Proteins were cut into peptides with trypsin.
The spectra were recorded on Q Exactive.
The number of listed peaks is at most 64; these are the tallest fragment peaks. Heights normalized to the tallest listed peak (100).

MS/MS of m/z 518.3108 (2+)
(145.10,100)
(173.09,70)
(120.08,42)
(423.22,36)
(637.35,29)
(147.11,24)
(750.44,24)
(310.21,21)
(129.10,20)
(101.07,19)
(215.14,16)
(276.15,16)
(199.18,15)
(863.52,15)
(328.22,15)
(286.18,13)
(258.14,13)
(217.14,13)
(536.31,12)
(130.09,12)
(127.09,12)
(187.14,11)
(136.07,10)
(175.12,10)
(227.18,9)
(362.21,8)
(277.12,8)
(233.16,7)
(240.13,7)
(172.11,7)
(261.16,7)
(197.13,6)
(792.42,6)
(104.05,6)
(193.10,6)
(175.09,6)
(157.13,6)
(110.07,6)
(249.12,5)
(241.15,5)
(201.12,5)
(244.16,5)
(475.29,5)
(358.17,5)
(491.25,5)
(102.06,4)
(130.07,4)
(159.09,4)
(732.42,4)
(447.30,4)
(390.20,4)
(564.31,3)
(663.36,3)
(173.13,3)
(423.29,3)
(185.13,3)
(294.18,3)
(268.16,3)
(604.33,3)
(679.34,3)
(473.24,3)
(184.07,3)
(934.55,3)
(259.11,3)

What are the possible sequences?
TALLTLFEK (confidence 99%)

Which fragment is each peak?
immonium E	102.06
immonium F	120.08
y1-H2O+	129.10
y1-NH3+	130.09
a2+	145.10
y1+	147.11
AL-CO internal	157.13
b2+	173.09
AL internal	185.13
LT-CO internal	187.14
LT-H2O internal	197.13
LL-CO internal	199.18
LT internal	215.14
LL internal	227.18
LF-CO internal	233.16
FE-CO internal	249.12
y2-H2O+	258.14
FE-H2O internal	259.11
LF internal	261.16
b3-H2O+	268.16
y2+	276.15
FE internal	277.12
b3+	286.18
LLT-H2O internal	310.21
LLT internal	328.22
TLF internal	362.21
LFE internal	390.20
y3+	423.22
LTLF internal	475.29
TLFE internal	491.25
y4+	536.31
y5+	637.35
y6-H2O+	732.42
y6+	750.44
y7+	863.52